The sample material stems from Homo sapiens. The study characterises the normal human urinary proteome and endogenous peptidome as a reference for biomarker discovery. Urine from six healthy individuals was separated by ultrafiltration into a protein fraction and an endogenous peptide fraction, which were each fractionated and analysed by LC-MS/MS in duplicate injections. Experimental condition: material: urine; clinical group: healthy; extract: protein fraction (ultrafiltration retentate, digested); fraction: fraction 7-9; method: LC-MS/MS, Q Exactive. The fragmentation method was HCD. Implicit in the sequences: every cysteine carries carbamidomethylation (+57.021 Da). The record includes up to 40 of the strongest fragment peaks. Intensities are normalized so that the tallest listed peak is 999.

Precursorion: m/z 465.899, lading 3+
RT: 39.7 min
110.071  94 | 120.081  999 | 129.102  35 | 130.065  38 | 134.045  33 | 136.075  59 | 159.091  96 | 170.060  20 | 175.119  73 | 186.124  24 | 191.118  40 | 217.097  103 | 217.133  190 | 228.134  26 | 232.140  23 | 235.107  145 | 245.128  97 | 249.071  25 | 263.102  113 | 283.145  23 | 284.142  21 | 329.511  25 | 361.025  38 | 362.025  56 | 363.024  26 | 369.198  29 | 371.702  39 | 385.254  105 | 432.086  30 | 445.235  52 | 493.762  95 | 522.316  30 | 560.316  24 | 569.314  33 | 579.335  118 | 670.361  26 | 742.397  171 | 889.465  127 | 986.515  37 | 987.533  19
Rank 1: FDFPFYGHPLR - firm
Calculated monoisotopic mass: 1394.6772 Da
Bonds covered: 8 of 10
Source protein: Plexin domain-containing protein 1 (PLXDC1, Q8IUK5)
Location: 139-149
Measured neutral mass: 1394.675 Da
Stretches of unproven order: F1-D2, P9-L10
Annotation:
110.071  94 <imm H> | 120.081  999 <imm F> | 129.102  35 <?> | 130.065  38 <?> | 134.045  33 <?> | 136.075  59 <imm Y> | 159.091  96 <?> | 170.060  20 <?> | 175.119  73 <y1> | 186.124  24 <?> | 191.118  40 <?> | 217.097  103 <?> | 217.133  190 <internal FP-CO> | 228.134  26 <?> | 232.140  23 <?> | 235.107  145 <a2> | 245.128  97 <internal FP> | 249.071  25 <?> | 263.102  113 <b2> | 283.145  23 <?> | 284.142  21 <?> | 329.511  25 <y8+++> | 361.025  38 <?> | 362.025  56 <?> | 363.024  26 <?> | 369.198  29 <?> | 371.702  39 <y6++> | 385.254  105 <y3> | 432.086  30 <?> | 445.235  52 <y7++> | 493.762  95 <y8++> | 522.316  30 <y4> | 560.316  24 <?> | 569.314  33 <?> | 579.335  118 <y5> | 670.361  26 <?> | 742.397  171 <y6> | 889.465  127 <y7> | 986.515  37 <y8> | 987.533  19 <?>